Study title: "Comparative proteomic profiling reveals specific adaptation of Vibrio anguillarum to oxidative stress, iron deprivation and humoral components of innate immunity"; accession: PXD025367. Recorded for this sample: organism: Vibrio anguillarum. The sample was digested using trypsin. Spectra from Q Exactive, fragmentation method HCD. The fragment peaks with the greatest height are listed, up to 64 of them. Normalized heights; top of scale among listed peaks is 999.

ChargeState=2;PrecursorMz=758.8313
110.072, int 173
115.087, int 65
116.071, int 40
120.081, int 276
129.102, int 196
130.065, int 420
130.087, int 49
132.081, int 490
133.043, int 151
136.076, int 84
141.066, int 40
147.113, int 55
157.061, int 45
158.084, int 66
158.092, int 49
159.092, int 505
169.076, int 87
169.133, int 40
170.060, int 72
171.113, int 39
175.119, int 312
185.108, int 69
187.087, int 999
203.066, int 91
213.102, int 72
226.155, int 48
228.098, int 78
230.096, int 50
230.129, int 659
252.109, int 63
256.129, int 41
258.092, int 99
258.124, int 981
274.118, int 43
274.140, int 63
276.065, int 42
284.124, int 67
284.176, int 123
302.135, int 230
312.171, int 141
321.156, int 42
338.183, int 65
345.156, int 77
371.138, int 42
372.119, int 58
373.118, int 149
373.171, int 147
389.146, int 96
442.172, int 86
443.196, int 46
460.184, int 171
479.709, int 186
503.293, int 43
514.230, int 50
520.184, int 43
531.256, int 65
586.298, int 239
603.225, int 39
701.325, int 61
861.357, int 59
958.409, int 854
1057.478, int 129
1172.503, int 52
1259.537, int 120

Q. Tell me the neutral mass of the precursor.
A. Mass (neutral) 1515.648 Da, computed as (m/z − 1.00728) × 2.

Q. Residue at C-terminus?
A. It is arginine (R).

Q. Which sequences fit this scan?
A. AWSDVPC[Carbamidomethyl]DFTYR
Confidence in the match: high

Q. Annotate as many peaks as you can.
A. 120.081 = immonium F | 133.043 = immonium C(cam) | 136.076 = immonium Y | 158.092 = y1-NH3+ | 159.092 = immonium W | 175.119 = y1+ | 203.066 = int. SD | 230.096 = int. PC[Carbamidomethyl]-CO | 230.129 = a2+ | 258.092 = int. PC[Carbamidomethyl] | 258.124 = b2+ | 274.118 = int. WS | 276.065 = int. C[Carbamidomethyl]D | 284.124 = int. SDV-H2O | 302.135 = int. SDV | 321.156 = y2-NH3+ | 338.183 = y2+ | 345.156 = b3+ | 371.138 = int. WSD-H2O | 373.118 = int. PC[Carbamidomethyl]D | 389.146 = int. WSD | 442.172 = b4-H2O+ | 460.184 = b4+ | 479.709 = y7++ | 520.184 = int. PC[Carbamidomethyl]DF | 586.298 = y4+ | 701.325 = y5+ | 861.357 = y6+ | 958.409 = y7+ | 1057.478 = y8+ | 1172.503 = y9+ | 1259.537 = y10+